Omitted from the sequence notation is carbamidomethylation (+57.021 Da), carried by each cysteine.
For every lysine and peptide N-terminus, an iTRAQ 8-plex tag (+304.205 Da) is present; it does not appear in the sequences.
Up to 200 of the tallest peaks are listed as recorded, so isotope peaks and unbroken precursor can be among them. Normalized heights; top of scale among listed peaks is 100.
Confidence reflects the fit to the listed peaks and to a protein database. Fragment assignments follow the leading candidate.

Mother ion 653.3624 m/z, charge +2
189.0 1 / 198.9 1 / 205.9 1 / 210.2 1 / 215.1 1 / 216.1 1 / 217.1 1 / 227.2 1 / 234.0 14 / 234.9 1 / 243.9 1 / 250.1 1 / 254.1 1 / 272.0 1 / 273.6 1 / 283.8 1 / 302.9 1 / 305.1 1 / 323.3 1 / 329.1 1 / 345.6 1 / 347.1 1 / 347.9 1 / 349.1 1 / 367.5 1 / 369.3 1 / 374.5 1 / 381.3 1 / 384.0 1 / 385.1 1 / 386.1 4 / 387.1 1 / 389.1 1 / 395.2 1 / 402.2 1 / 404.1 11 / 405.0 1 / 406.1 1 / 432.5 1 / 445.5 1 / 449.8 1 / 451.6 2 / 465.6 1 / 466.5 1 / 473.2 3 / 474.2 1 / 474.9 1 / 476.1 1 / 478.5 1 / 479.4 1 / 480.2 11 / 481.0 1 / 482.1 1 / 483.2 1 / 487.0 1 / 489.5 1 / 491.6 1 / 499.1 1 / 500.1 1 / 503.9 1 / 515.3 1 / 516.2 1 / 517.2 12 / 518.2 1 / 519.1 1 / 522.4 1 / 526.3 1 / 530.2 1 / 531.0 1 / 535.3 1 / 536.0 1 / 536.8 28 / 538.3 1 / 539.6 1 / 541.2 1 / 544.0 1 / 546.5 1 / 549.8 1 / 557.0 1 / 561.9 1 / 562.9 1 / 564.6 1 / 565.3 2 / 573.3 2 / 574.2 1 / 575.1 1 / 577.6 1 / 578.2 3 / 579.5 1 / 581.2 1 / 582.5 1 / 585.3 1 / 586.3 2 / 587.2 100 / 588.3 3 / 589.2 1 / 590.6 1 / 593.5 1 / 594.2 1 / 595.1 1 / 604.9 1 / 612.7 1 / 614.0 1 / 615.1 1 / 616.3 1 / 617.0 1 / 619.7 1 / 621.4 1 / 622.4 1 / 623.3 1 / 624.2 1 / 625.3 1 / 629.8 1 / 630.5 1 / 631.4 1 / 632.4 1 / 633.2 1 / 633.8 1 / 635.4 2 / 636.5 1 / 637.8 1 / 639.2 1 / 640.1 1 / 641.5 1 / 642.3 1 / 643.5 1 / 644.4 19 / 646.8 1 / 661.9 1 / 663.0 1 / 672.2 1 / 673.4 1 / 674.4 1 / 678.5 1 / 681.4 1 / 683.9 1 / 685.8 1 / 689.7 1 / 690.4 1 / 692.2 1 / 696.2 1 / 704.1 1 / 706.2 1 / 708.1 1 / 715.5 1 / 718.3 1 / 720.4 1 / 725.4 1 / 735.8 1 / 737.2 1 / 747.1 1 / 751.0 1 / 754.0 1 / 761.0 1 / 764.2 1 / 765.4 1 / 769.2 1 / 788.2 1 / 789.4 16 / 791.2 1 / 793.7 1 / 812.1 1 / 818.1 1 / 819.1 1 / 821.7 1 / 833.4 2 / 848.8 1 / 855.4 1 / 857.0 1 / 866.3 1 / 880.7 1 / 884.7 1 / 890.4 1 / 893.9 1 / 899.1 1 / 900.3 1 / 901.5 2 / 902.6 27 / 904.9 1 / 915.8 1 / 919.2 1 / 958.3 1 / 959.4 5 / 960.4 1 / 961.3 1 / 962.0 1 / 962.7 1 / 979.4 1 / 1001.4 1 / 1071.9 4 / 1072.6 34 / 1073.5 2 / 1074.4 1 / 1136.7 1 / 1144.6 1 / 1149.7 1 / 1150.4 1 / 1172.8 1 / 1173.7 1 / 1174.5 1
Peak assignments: 234.0 (y2); 404.1 (y4); 517.2 (y5); 473.2 (b2); 789.4 (b5); 902.6 (b6); 959.4 (b7); 1072.6 (b8); 386.1 (y4-H2O); 644.4 (prec-H2O 2+); 387.1 (y4-H2O isotope); 405.0 (y4 isotope); 474.2 (b2 isotope); 518.2 (y5 isotope); 960.4 (b7 isotope); 1073.5 (b8 isotope)
Candidate peptides:
1) PACGVIGLTN	0.99
Modified residues: only the fixed ones | Molecular formula: C49[13C]7H96N15[15N]O17S | Error: +2.8 ppm | Explained intensity: 42% | Bond coverage: 5 of 9 | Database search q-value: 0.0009 | Taxon: Saccharomyces cerevisiae | Precursor neutral mass: 1304.710 Da | Order not fixed by the main ion series: P1-A2, C3-V5, T9-N10

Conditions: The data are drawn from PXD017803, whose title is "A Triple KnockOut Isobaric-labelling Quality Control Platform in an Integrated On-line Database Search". The sample was taken from Saccharomyces cerevisiae. The study presents a quality control platform for isobaric-tag (TMTpro) quantification built on a Triple Knock-Out yeast digest standard, in which knockout channels reveal ratio compression from ion interference. Labelled standard digests are acquired with different acquisition methods to compare interference and instrument performance. Proteins were digested with trypsin. The peptide ions were fragmented by CID. Fragment masses are of low resolution, good to about 0.5 m/z.